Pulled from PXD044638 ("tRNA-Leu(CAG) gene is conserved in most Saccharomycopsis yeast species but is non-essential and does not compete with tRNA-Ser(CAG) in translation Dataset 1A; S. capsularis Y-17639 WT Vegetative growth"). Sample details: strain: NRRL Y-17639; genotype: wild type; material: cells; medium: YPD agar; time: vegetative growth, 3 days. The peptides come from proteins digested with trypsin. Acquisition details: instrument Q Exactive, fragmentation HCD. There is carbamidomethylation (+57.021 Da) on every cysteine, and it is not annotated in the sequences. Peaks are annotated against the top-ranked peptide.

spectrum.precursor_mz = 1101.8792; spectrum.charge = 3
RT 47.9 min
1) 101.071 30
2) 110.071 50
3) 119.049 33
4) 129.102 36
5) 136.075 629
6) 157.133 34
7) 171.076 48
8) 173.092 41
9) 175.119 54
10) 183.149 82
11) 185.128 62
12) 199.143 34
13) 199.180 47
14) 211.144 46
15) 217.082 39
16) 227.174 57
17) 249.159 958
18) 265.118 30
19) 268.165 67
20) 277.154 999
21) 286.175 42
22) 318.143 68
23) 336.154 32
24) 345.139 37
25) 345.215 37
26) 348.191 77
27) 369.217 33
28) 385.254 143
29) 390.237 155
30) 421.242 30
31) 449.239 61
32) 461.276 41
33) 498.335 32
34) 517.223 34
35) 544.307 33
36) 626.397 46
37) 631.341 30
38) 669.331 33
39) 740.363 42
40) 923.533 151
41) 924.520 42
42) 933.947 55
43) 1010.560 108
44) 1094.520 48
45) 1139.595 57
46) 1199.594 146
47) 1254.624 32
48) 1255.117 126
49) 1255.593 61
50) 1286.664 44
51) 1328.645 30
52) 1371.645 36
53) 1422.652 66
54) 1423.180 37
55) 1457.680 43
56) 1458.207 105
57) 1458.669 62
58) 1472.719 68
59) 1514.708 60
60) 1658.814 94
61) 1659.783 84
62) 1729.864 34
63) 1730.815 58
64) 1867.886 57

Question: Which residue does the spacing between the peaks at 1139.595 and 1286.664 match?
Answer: Observed 147.069, residue mass 147.068, matched to phenylalanine (F).

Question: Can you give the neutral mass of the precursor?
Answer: 3302.616 Da; that is (m/z − 1.00728) times 3.

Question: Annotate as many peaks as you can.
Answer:
175.119 → y1 +R
385.254 → y3 +PI
498.335 → y4 +L
626.397 → y5 +Q
923.533 → y8 +PAE
1010.560 → y9 +S
1139.595 → y10 +E
1286.664 → y11 +F
1658.814 → y14 +GEW
1729.864 → y15 +A
933.947 → y16^2+ +H
1094.520 → y19^2+ +SAY
1199.594 → y21^2+ +PI
1371.645 → y24^2+ +SEQ
1457.680 → y26^2+ +AT
277.154 → b2 +YL
390.237 → b3 +I
461.276 → b4 +A
369.217 → y6-18^2+
1254.624 → y22-18^2+
1255.117 → y22-17^2+
544.307 → b5-18
631.341 → b6-18
249.159 → a2
157.133 → int(IA-28)
173.092 → int(AT)
183.149 → int(PI-28)
185.128 → int(IA)
199.180 → int(LI-28)
211.144 → int(PI)
217.082 → int(SE)
227.174 → int(LI)
268.165 → int(IAT-18)
286.175 → int(IAT)
345.139 → int(SEQ)
669.331 → int(PISAYH)
101.071 → imm(Q)
110.071 → imm(H)
136.075 → imm(Y)

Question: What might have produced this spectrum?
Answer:
1. YLIATSEQPISAYHAGEWFESPAEQLPIR | very strong

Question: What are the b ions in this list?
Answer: b2, b3 and b4.

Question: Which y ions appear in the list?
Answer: y1, y3, y4, y5, y8, y9, y10, y11, y14, y15, y16, y19, y21, y24 and y26.

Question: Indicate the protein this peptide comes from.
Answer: serine--tRNA ligase (DASC09_045240, A0AAV5QRX1, Saccharomycopsis crataegensis), residues 242 to 270.